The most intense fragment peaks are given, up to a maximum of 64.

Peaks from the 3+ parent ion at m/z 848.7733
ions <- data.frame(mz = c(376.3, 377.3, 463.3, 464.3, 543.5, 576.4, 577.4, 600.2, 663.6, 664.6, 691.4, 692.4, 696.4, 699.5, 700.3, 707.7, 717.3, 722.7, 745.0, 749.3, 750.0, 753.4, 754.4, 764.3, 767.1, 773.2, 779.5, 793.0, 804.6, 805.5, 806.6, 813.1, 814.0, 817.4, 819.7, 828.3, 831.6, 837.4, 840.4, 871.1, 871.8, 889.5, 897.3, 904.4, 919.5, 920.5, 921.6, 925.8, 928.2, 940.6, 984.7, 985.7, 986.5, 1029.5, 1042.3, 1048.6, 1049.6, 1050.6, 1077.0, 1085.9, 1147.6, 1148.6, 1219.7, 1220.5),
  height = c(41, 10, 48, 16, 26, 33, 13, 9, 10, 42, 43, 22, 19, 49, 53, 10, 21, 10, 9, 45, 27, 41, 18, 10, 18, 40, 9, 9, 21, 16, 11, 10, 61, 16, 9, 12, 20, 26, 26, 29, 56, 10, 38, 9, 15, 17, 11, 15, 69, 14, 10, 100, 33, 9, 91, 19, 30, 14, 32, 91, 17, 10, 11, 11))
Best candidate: [TMT6plex]-N[Deamidated]GEC[Carbamidomethyl]HSAVIQAVEDLDLSK[TMT6plex]
Confidence: highly likely
Mods: a TMT 6/10/11-plex tag on the N-terminus, deamidation on N1, carbamidomethylation on C4 and a TMT 6/10/11-plex tag on K19; Chemical formula: C102[13C]8H180N26[15N]2O38S; Monoisotopic mass: 2543.2943 Da; Explained intensity: 26%; Bonds covered: 9 of 18; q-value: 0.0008; Observed mass: 2543.298 Da
Ion assignments: 376.3 -> y1, 377.3 -> y1 isotope, 463.3 -> y2, 464.3 -> y2 isotope, 543.5 -> b8++, 576.4 -> y3, 577.4 -> y3 isotope, 691.4 -> y4 or b4, 699.5 -> b11++, 749.3 -> b12++, 804.6 -> y5, 828.3 -> b5, 871.1 -> b14++, 919.5 -> y6, 1048.6 -> y7, 1147.6 -> y8, 1148.6 -> y8 isotope

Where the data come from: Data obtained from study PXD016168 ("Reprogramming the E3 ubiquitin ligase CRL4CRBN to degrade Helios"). Sample from Homo sapiens. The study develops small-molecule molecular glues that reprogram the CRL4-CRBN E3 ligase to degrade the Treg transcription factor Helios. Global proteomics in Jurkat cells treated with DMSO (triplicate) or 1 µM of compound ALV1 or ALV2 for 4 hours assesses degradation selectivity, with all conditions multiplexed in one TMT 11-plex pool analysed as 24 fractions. Sample conditions: run type: fraction series; strain: Jurkat; material: cells; health: T-cell acute lymphoblastic leukemia cell line; time: 4 hours; tmt channels: vehicle (DMSO) x3, ALV1 1 µM, ALV2 1 µM; fraction: 5. Enzymatic digestion was performed using trypsin. Acquisition details: instrument Orbitrap Fusion Lumos, fragmentation CID. MS2 resolution: low (0.5 m/z tolerance).